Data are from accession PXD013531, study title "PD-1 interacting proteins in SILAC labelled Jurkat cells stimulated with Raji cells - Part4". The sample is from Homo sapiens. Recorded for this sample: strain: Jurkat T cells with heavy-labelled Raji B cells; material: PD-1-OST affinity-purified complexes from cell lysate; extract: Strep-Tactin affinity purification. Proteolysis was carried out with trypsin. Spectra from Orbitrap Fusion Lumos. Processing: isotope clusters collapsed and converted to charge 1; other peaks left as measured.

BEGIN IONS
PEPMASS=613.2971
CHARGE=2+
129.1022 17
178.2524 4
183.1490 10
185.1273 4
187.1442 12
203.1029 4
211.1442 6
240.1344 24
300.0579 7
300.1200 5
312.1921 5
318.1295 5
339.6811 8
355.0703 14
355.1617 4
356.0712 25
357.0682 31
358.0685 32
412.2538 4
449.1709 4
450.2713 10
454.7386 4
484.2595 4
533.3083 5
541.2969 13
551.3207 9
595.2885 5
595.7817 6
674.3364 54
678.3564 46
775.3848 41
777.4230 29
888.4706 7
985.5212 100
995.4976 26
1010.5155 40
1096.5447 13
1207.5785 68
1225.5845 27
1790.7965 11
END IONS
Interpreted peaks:
y1 +R[+10.0083]: 185.1273
y3 +LN: 412.2538
y4 +E: 541.2969
y5 +H: 678.3564
y5 2+: 339.6811
y6 +V: 777.4230
y7 2+ +M: 454.7386
y8 +S: 995.4976
y9 +T: 1096.5447
b3 +ETS: 318.1295
b4 +M: 449.1709
b3-H2O: 300.1200
a2: 203.1029
precursor: 1225.5845
Candidate peptides:
#1 ETSMVHELNR[+10.0083] | 99%
PTMs: a heavy SILAC label on R10
Chemical formula: C43[13C]6H82N12[15N]4O18S
Theoretical neutral mass: 1224.5796 Da
Mass error: +0.0 ppm
Share of listed intensity explained: 26%
Bond coverage: 8 of 9
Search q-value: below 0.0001
From protein: Protein transport protein Sec61 subunit alpha isoform 1 (SEC61A1, P61619)
Protein's organism: Homo sapiens
Measured neutral mass: 1224.580 Da
Residues whose order the peaks leave open: L8-N9